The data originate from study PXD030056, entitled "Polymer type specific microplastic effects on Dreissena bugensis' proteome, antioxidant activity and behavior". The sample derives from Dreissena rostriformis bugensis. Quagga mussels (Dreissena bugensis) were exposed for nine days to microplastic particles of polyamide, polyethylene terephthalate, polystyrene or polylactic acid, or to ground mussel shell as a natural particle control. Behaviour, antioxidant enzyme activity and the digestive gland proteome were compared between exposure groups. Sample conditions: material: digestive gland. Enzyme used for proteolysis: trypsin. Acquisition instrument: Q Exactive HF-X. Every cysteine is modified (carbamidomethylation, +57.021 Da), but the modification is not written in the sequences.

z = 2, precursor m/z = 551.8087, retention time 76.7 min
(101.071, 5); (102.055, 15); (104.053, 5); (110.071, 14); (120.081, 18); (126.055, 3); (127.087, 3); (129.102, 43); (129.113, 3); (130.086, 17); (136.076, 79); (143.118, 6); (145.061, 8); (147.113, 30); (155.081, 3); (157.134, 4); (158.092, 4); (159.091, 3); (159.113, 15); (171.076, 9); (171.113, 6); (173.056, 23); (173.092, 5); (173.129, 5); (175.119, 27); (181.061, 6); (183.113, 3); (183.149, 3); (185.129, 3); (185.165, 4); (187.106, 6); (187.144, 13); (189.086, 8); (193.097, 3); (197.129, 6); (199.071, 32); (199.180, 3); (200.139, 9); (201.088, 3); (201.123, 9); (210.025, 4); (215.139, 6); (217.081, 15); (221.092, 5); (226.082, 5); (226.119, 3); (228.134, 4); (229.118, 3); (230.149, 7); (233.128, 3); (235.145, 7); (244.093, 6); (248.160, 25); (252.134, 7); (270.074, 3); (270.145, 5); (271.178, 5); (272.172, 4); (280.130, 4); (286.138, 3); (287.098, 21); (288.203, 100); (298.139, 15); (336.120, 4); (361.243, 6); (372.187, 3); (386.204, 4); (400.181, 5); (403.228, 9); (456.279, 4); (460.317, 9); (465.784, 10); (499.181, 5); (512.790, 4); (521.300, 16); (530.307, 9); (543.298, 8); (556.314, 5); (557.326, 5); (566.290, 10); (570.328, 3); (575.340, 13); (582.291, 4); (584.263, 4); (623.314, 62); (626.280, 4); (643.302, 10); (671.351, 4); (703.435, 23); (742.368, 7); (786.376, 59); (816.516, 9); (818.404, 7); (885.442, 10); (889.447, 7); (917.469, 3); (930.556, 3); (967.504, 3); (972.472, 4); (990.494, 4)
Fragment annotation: y(1) at 147.113, y(2) at 248.160, y(3) at 361.243, y(4) at 460.317, y(5) at 575.340, y(6) at 703.435, y(7) at 816.516, y(8) at 930.556, y(8) 2+ at 465.784, b(1) at 173.056, b(2) at 287.098, b(3) at 400.181, b(5) at 643.302, b(6) at 742.368, y(1)-H2O at 129.102, y(1)-NH3 at 130.086, y(2)-H2O at 230.149, y(5)-H2O at 557.326, b(2)-NH3 at 270.074, b(5)-NH3 at 626.280, a(1) at 145.061, a(3) at 372.187, precursor-NH3 2+ at 543.298, internal LKDV at 456.279, Imm-E at 102.055
Ranked matches:
* [Carbamyl]-ENLKDVLTK - 0.90
Chemical formula: C47H83N13O17
Calculated monoisotopic mass: 1101.6030 Da
Precursor mass error: -0.1 ppm
Bonds covered: 8 of 8
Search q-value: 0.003
Source protein: 15-oxoprostaglandin 13-reductase (DPMN_053665, A0A9D4HP17)
Stretches of unproven order: none